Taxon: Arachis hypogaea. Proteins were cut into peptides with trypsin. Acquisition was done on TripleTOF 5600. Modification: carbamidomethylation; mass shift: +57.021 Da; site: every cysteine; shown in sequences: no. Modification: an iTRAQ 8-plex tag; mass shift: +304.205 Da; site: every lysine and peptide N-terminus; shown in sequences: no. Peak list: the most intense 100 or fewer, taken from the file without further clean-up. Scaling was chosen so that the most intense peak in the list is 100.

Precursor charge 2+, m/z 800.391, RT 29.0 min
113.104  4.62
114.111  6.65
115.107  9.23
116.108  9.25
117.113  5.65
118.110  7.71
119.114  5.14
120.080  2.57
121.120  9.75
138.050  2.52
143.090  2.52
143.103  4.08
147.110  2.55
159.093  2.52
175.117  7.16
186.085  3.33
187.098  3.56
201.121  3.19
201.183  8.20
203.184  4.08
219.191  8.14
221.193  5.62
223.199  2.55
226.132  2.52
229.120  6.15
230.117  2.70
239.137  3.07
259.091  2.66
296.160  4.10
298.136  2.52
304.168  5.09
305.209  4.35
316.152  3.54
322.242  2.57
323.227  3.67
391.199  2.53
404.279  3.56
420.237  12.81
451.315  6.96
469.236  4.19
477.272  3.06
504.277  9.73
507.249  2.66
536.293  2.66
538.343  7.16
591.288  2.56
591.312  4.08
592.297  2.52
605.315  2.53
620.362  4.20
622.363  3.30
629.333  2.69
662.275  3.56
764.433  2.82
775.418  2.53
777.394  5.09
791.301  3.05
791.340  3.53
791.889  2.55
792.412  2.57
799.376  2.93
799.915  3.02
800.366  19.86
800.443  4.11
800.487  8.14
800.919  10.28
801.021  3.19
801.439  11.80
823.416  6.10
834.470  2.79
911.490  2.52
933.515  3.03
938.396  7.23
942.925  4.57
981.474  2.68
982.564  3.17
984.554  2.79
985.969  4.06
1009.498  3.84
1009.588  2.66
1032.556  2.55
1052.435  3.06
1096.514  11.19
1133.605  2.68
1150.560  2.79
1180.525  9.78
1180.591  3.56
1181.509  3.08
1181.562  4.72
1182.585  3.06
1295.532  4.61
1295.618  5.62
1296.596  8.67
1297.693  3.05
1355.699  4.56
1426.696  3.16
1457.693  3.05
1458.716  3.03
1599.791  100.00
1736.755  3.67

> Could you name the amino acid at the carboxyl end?
Arginine (R).

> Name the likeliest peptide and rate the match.
DGNWGFDISER
Probability correct: 99%

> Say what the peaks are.
y1: 175.117
y3: 391.199
y4: 504.277
y10: 1180.525
b1: 420.237
b3: 591.312
b4: 777.394
b6: 981.474
b7: 1096.514
b9: 1296.596
p-17(2+): 791.889
immonium W: 159.093
reporter ion: 113.104
reporter ion: 114.111
reporter ion: 115.107
reporter ion: 116.108
reporter ion: 117.113
reporter ion: 118.110
reporter ion: 119.114
reporter ion: 121.120

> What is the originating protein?
Phosphoglycerate mutase family protein (Ahy_A02g009502, A0A445EH75), residues 131 to 141; number of other genes with the same peptide: 1.

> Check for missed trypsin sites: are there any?
No missed sites.